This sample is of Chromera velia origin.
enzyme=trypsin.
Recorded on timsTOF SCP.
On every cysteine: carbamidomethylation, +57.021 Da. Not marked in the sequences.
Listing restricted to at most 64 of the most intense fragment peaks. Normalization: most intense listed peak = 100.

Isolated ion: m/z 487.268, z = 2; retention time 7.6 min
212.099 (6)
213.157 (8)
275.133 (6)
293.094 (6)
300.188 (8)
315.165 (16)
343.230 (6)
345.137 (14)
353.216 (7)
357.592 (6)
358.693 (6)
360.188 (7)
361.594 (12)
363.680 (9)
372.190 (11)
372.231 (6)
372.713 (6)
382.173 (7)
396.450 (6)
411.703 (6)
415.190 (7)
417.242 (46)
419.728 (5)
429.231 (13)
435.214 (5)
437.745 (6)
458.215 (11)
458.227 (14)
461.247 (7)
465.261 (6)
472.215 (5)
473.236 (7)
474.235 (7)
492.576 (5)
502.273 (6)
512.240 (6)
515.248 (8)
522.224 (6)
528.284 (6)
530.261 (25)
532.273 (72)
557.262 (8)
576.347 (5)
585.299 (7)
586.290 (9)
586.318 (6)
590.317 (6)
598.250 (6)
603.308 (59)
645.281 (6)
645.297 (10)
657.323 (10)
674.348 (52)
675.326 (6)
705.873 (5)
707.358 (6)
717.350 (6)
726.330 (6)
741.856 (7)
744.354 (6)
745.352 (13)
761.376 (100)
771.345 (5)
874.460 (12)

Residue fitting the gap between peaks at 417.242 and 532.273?
Difference 115.031, in line with aspartate (D) (residue mass 115.027).

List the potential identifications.
1) VLSAADKGNV (99%)

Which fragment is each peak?
| m/z | ion |
|---|---|
| 417.242 | y4+ |
| 532.273 | y5+ |
| 603.308 | y6+ |
| 674.348 | y7+ |
| 761.376 | y8+ |
| 874.460 | y9+ |
| 213.157 | b2+ |
| 300.188 | b3+ |
| 515.248 | y5-NH3+ |
| 585.299 | y6-H2O+ |
| 586.290 | y6-NH3+ |
| 657.323 | y7-NH3+ |
| 744.354 | y8-NH3+ |
| 372.190 | y8-H2O++ |
| 353.216 | b4-H2O+ |
| 419.728 | b9-H2O++ |
| 315.165 | int ADK |
| 345.137 | int SAAD |
| 415.190 | int DKGN |